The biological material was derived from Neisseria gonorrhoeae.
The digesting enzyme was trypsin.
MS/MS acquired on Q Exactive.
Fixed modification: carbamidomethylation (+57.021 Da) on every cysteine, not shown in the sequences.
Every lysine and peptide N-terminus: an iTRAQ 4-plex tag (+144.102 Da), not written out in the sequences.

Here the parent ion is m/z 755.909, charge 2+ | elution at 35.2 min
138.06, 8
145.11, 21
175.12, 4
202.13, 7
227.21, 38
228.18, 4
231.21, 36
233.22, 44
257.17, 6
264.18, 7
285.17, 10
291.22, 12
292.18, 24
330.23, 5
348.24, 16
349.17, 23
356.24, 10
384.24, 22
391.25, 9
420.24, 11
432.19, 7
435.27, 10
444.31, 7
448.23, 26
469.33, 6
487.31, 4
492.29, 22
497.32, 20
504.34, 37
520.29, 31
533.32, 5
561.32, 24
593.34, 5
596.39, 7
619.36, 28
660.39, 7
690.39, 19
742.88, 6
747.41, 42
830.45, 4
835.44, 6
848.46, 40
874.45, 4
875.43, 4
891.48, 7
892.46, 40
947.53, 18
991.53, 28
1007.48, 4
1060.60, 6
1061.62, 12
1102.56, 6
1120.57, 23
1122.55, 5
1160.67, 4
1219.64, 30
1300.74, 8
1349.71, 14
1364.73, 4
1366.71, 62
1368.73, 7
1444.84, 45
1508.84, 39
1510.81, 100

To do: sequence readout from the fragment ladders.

The precursor is at m/z 755.909, its charge is 2+, and its neutral mass is 1509.803 Da.

From the C-terminus, the y series, with water plus one proton (19.018) as its origin:
y1 175.12: +156.10 = R
y3 504.34: +329.22 = a gap consistent with G + K(+144.10)
y 835.44: +331.10 = an unresolved gap
y 991.53: +156.09 = a gap consistent with R, or G + V
y 1120.57: +129.04 = E
y 1219.64: +99.07 = V
From the last y ion up to MH+: 291.17 = F with the terminal +144.10

Start at 1.007 (a proton) and follow the b series from the N-terminus:
b1 292.18: +291.17 = F with the terminal +144.10
b2 391.25: +99.07 = V
b3 520.29: +129.04 = E
b4 619.36: +99.07 = V
b 892.46: +273.10 = a gap consistent with C(+57.02) + L/I, or S + W
b 1007.48: +115.02 = D
Step from the last b ion to MH+ less water: 485.32 = an unresolved gap

b 619.36 plus y 835.44 differs from the neutral mass plus two protons by 57.02 = G
b 892.46 plus y 835.44 differs from the neutral mass plus two protons by 216.08 = a gap consistent with D + T, or E + S

Partial sequence: FVEVG<216.08>D<329.22>R.

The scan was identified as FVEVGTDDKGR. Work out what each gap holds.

TD accounts for the 216.08 gap (calc. 216.075).
K[iTRAQ4plex]G accounts for the 329.22 gap (calc. 329.218).
Total: 1509.803 Da calculated, 1509.803 Da from the precursor.

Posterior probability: 99%
Peak labels: precursor 1510.81 | b7 892.46 | y3 504.34 | b3 520.29 | y10 1219.64 | y8 991.53 | b4 619.36 | b1 292.18 | y9 1120.57 | a3 492.29 | tag ion 145.11 | b2 391.25 | a1 264.18 | y9-H2O 1102.56 | y6 835.44 | y3-NH3 487.31 | b8 1007.48 | y7-NH3 875.43 | y1 175.12 | b7-H2O 874.45